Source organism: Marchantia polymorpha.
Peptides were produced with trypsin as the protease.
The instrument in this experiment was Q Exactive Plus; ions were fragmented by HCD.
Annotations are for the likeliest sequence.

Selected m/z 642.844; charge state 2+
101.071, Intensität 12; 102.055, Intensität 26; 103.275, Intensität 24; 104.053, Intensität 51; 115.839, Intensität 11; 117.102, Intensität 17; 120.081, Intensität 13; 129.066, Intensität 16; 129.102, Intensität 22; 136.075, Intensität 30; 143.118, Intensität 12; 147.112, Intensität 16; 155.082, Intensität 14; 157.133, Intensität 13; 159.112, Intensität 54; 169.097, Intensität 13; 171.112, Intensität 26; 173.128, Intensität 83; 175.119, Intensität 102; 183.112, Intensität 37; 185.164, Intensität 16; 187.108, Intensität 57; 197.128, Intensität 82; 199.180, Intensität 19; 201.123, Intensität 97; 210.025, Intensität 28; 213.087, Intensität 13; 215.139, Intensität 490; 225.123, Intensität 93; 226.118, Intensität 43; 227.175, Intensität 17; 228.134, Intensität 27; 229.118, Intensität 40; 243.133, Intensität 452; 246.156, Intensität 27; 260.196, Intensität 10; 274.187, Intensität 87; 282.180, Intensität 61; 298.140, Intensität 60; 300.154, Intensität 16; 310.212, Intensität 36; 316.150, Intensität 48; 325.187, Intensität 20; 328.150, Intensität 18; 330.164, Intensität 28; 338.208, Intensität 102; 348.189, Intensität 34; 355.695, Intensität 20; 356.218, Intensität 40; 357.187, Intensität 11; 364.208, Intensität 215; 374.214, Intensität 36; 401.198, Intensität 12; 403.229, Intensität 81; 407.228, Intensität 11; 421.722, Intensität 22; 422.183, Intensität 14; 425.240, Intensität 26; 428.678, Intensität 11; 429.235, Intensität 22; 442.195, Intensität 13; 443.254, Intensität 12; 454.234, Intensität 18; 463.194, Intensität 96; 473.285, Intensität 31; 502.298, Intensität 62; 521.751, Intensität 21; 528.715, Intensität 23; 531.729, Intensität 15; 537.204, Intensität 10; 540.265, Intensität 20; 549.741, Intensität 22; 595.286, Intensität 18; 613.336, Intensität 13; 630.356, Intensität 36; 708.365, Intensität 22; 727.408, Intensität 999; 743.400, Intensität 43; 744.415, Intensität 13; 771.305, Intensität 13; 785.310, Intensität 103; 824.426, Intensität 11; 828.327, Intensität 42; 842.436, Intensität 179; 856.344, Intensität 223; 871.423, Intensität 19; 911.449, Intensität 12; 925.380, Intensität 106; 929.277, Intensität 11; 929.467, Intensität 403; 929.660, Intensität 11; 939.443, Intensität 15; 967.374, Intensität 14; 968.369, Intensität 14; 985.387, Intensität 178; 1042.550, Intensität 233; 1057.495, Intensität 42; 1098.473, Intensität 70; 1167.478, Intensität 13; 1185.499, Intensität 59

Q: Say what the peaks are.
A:
101.071	immonium Q
102.055	a1
173.128	int. LS-CO
175.119	y1
183.112	int. LS-H2O
199.180	int. LL-CO
201.123	int. LS
213.087	int. DP
215.139	a2
225.123	b2-H2O
226.118	int. PQ
227.175	int. LL
228.134	int. QV
229.118	int. VE
243.133	b2
274.187	y2
298.140	int. LSD-H2O
316.150	int. LSD
325.187	int. PQV
338.208	b3-H2O
355.695	y6-NH3++
356.218	b3
364.208	y6++
403.229	y3
421.722	y7++
425.240	b4-H2O
429.235	int. LLSD
443.254	b4
502.298	y4
540.265	b5-H2O
630.356	y5
727.408	y6
824.426	y7-H2O
842.436	y7
911.449	y8-H2O
929.467	y8
1042.550	y9

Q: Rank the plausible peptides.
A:
  ELLSDPQVEVR (confident, 99%)

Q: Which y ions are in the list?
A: y1, y2, y3, y4, y5, y6, y7, y8 and y9.